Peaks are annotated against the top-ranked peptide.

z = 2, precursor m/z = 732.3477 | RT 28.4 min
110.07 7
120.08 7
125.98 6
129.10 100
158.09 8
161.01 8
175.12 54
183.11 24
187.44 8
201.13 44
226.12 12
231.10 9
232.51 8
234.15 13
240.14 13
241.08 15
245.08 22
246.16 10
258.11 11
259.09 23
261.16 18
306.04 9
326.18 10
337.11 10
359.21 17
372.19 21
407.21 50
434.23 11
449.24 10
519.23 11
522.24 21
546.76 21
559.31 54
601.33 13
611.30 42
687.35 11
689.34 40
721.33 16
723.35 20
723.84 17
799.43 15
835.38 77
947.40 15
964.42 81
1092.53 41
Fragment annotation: 158.09: y1-NH3, 175.12: y1, 231.10: a2, 241.08: b2-H2O, 259.09: b2, 372.19: int KEN, 407.21: y3, 522.24: y4, 546.76: y9 2+, 611.30: b5-H2O, 721.33: y6, 723.35: p-H2O 2+, 723.84: p-NH3 2+, 835.38: y7, 947.40: y8-NH3, 964.42: y8, 1092.53: y9
Top candidate: EEIKENAQDTMR
Posterior probability: 0.99
Modifications: none
Formula: C58H98N18O24S
Protein: Torsin-1A-interacting protein 2 (TOR1AIP2, Q8NFQ8)
Precursor neutral mass: 1462.681 Da
Stretches of unproven order: A7-Q8, T10-M11

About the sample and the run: Material from Homo sapiens was analysed. Fragmentation was carried out by HCD.